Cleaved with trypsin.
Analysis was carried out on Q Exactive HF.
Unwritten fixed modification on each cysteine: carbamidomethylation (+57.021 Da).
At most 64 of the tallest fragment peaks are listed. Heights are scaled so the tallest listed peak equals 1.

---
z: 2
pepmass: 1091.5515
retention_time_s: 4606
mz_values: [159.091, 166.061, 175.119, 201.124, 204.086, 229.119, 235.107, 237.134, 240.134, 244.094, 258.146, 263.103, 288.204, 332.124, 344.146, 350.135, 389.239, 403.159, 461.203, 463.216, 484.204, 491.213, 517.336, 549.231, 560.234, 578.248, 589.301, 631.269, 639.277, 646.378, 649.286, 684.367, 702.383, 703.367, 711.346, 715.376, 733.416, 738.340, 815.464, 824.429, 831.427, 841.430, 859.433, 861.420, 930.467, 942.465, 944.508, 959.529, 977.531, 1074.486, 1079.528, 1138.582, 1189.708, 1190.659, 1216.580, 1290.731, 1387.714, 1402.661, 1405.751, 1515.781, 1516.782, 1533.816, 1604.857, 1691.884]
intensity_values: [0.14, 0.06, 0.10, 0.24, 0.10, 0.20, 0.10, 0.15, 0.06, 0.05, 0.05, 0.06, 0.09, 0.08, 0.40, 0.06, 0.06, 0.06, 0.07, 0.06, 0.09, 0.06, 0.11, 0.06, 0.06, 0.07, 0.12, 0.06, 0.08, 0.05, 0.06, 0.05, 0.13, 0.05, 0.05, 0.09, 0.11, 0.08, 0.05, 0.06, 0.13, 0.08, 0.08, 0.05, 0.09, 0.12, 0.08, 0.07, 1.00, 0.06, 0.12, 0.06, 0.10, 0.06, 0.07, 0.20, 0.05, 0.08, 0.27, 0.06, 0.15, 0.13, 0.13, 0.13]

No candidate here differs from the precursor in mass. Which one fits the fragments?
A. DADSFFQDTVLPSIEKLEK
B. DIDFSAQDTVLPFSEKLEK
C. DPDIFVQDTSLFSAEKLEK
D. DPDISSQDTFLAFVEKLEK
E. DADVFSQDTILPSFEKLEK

It is B, DIDFSAQDTVLPFSEKLEK.

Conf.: very high
Peak annotations: a2 = 201.124, b2 = 229.119, FS internal = 235.107, QD internal = 244.094, y2-H2O = 258.146, DF internal = 263.103, DFS-H2O internal = 332.124, b3 = 344.146, DFS internal = 350.135, y3 = 389.239, PFSE internal = 461.203, a4 = 463.216, b4 = 491.213, y4 = 517.336, b5-H2O = 560.234, b5 = 578.248, PFSEK internal = 589.301, b6-H2O = 631.269, y5 = 646.378, b6 = 649.286, PFSEKL internal = 702.383, y6 = 733.416, y8-H2O = 959.529, y8 = 977.531, b10-H2O = 1074.486, y11 = 1290.731, y12 = 1405.751, y13-NH3 = 1516.782, y13 = 1533.816, y14 = 1604.857, y15 = 1691.884